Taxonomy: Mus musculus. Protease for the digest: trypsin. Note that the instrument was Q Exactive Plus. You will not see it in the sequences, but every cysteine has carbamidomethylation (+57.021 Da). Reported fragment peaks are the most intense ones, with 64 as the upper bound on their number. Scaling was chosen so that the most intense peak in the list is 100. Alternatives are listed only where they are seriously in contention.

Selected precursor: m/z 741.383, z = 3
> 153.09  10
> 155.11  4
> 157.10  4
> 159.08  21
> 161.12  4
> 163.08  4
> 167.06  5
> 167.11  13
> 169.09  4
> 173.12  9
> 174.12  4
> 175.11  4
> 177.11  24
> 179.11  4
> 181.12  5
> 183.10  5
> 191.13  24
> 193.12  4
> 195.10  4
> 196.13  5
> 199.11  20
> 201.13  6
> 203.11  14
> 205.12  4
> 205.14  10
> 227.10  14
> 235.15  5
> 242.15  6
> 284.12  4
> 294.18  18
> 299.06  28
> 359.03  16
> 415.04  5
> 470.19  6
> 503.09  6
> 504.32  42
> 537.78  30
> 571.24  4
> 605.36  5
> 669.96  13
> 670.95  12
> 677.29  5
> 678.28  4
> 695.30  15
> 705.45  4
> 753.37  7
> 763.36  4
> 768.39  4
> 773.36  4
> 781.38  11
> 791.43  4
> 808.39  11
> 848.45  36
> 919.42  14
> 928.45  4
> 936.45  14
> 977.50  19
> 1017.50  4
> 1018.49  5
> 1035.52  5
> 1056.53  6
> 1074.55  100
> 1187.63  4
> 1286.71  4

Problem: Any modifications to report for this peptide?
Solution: No modification to report.

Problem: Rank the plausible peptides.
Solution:
* YSTNTQIQVLPEGGETPIFK, probability 99%

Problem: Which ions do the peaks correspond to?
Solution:
294.18	y2
504.32	y4
605.36	y5
791.43	y7
848.45	y8
977.50	y9
1074.55	y10
537.78	y10++
1187.63	y11
1286.71	y12
695.30	b6
808.39	b7
936.45	b8
1035.52	b9
1056.53	y10-H2O
677.29	b6-H2O
678.28	b6-NH3
919.42	b8-NH3
1017.50	b9-H2O
1018.49	b9-NH3
199.11	internal TP
227.10	internal PE
242.15	internal QI
284.12	internal PEG
470.19	internal PEGGE
571.24	internal PEGGET

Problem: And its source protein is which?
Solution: Scinderin (Scin, Q60604), residues 322 to 341.

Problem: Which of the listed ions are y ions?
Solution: y2, y4, y5, y7, y8, y9, y10, y11 and y12.